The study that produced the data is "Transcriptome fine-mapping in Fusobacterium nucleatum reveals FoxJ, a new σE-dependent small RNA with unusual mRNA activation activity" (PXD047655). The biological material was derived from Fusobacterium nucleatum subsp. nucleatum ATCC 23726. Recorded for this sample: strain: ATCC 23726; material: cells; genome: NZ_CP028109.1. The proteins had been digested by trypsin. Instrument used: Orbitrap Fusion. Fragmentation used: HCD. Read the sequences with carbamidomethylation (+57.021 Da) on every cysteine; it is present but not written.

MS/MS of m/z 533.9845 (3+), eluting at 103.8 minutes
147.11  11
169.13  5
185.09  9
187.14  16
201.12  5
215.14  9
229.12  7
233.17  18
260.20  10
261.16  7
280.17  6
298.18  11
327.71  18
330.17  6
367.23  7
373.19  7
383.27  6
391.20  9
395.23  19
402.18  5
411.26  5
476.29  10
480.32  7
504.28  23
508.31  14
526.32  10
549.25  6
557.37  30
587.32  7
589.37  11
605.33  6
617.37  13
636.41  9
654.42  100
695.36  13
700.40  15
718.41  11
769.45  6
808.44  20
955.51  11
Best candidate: KFDIITLDPPSLIK
Estimated confidence: firm, 99%
Next best: none in contention
Mass error: +2.1 ppm | Bond coverage: 10 of 13 | Protein match: Met-10+ like-protein (HMPREF0397_0168, D5RAD3) | Species: Fusobacterium nucleatum | Stretches of unproven order: K1-D3, P10-S11
Peak labels:
147.11  11 [y1]
169.13  5 [unassigned]
185.09  9 [internal PS]
187.14  16 [y3^2]
201.12  5 [internal SL]
215.14  9 [internal IT]
229.12  7 [internal DI]
233.17  18 [unassigned]
260.20  10 [y2]
261.16  7 [unassigned]
280.17  6 [internal PSL-18]
298.18  11 [internal PSL]
327.71  18 [y6^2]
330.17  6 [internal TLD]
367.23  7 [unassigned]
373.19  7 [b3-18]
383.27  6 [unassigned]
391.20  9 [b3]
395.23  19 [internal PPSL]
402.18  5 [unassigned]
411.26  5 [internal PSLI]
476.29  10 [a4]
480.32  7 [unassigned]
504.28  23 [b4]
508.31  14 [internal PPSLI]
526.32  10 [unassigned]
549.25  6 [unassigned]
557.37  30 [y5]
587.32  7 [unassigned]
589.37  11 [a5]
605.33  6 [b11-18^2]
617.37  13 [b5]
636.41  9 [y6-18]
654.42  100 [y6]
695.36  13 [unassigned]
700.40  15 [b6-18]
718.41  11 [b6]
769.45  6 [y7]
808.44  20 [unassigned]
955.51  11 [unassigned]